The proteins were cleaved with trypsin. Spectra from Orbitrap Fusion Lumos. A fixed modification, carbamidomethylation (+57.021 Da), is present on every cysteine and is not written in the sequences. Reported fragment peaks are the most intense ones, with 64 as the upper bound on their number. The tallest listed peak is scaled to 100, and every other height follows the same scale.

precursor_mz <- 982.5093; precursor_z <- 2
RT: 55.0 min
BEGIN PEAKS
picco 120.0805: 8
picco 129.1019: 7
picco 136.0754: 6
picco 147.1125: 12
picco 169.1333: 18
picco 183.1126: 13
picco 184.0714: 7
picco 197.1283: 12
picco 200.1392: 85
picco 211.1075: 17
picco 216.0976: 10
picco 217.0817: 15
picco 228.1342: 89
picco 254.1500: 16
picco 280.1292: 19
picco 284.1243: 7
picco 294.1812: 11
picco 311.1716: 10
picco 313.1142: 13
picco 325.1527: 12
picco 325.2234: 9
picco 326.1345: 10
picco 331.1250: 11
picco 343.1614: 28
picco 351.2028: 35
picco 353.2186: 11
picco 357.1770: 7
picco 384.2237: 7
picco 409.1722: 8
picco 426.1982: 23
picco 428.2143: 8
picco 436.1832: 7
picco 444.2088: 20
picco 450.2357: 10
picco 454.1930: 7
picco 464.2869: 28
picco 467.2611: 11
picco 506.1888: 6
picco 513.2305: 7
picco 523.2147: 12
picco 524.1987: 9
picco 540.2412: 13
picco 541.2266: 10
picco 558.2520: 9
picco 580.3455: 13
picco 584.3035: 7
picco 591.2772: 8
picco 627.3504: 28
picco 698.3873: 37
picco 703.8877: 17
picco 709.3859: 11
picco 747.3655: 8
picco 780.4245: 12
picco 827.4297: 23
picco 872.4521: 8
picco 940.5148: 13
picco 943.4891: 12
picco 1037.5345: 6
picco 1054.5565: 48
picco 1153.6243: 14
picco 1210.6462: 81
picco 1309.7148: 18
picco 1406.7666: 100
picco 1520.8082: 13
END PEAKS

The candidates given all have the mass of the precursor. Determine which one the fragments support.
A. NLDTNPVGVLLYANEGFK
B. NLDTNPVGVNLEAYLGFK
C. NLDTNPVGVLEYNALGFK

Answer B: NLDTNPVGVNLEAYLGFK. Matched fragment ions of the b and y series: 14 for A, 19 for B and 15 for C.

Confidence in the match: 99%
Identified fragments: 1406.77 y13, 228.13 b2, 200.14 a2, 1210.65 y11, 1054.56 y9, 698.39 y6, 351.20 y3, 343.16 b3, 464.29 y4, 627.35 y5, 827.43 y7, 426.20 b4-H2O, 444.21 b4, 169.13 PV-CO internal, 1309.71 y12, 703.89 y13++, 211.11 b2-NH3, 254.15 PVG internal, 217.08 DT internal, 1153.62 y10, 313.11 DTN-H2O internal, 940.51 y8, 580.35 PVGVNL internal, 540.24 b5-H2O, 1520.81 y14, 147.11 y1, 197.13 PV internal, 325.15 b3-H2O, 294.18 y2, 467.26 PVGVN internal, 353.22 PVGV internal, 331.13 DTN internal, 311.17 NPV internal, 541.23 b5-NH3, 326.13 b3-NH3, 216.10 TN internal, 558.25 b5, 428.21 NLEA internal, 120.08 F immonium, 384.22 GVNL internal, 357.18 NLE internal, 129.10 y1-H2O, 136.08 Y immonium, 1037.53 y9-NH3